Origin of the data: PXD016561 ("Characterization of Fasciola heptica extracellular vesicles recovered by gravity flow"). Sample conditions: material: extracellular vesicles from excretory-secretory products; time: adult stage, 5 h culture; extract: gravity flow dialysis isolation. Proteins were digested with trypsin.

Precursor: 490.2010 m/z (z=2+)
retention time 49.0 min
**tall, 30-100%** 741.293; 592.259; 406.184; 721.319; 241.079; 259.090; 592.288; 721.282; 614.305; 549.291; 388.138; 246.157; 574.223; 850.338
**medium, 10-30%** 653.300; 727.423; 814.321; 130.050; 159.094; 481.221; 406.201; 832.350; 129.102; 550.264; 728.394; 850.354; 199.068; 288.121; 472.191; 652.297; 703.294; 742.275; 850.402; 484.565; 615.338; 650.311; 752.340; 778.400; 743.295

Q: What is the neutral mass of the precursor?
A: 978.387 Da. Working: subtract the proton mass 1.00728 from the m/z, then multiply by 2.

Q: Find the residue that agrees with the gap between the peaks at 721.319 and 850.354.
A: The match is glutamate (E): gap 129.035, residue mass 129.043.

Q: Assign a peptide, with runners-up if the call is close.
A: (+42.01)-SEEWC(+57.02)AR
P(correct): 99%

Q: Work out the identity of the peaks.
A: 246.16: y2 +AR | 406.18: y3 +C(+57.02) | 592.26: y4 +W | 721.32: y5 +E | 850.35: y6 +E | 130.05: b1 +(+42.01)-S | 259.09: b2 +E | 388.14: b3 +E | 574.22: b4 +W | 288.12: y4-NH3++ | 703.29: y5-H2O | 832.35: y6-H2O | 241.08: b2-H2O | 159.09: W immonium

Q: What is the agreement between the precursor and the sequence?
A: That is an error of +0.9 ppm, since the calculated m/z is 490.2005.

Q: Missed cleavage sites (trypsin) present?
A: None were missed.